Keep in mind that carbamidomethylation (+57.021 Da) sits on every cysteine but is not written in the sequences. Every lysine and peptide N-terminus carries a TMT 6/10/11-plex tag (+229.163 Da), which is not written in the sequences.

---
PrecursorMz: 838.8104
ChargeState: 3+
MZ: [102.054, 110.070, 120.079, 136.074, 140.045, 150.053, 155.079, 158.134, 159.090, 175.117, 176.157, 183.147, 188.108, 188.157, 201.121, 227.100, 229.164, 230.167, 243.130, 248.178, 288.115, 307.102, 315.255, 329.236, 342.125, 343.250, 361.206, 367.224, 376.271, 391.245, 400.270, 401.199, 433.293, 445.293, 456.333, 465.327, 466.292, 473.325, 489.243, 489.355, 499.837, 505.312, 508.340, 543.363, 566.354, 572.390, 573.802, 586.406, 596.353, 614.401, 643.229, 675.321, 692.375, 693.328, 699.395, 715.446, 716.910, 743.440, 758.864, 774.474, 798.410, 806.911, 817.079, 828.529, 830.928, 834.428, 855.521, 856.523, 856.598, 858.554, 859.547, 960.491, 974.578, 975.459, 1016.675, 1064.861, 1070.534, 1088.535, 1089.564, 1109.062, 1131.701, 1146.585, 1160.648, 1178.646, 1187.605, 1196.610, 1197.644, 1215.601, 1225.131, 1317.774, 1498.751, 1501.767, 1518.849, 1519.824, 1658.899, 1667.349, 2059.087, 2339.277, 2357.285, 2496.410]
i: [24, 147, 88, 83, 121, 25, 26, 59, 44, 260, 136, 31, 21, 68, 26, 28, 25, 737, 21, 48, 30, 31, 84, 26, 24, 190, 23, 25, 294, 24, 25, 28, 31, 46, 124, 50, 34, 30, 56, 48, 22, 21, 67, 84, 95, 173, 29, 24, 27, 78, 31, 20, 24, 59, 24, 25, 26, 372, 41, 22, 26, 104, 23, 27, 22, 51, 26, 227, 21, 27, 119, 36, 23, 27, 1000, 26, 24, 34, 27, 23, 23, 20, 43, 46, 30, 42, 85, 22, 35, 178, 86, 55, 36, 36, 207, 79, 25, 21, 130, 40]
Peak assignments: 102.054 immonium E; 159.090 immonium W; 201.121 int LS; 227.100 int PE; 230.167 tag ion; 243.130 int EI; 288.115 int SAE; 315.255 a1+; 342.125 int PED; 343.250 b1+; 376.271 y1+; 401.199 int LSAE; 445.293 int SK; 456.333 b2+; 465.327 y4++; 499.837 y5-H2O++; 543.363 b3+; 566.354 y6++; 572.390 y3+; 586.406 a4+; 614.401 b4+; 643.229 int PEDWD; 715.446 a5+; 716.910 y8++; 743.440 b5+; 828.529 a6+; 856.523 b6+; 1016.675 y5+; 1131.701 y6+; 1197.644 b9+; 1317.774 y7+; 1498.751 b11+; 1658.899 y10+; 2059.087 y14+
Sequence: LLSAEIPEDWDSKPVK (very high)
Modifications: only the fixed ones
Elemental formula: C107[13C]12H191N22[15N]3O33
Calculated mass: 2513.4350 Da
Precursor error: -10.2 ppm
Matched intensity: 59%
Bond coverage: 13 of 15
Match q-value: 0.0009
Source protein: Protein disulfide-isomerase (NEMVEDRAFT_v1g118540, A7SHH5)
Protein positions: 352-367
Organism: Nematostella vectensis

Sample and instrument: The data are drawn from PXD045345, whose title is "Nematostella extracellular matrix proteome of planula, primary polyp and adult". Sample from Nematostella vectensis. The sample: material: decellularized mesoglea (extracellular matrix). The digestion used trypsin. Run on Q Exactive.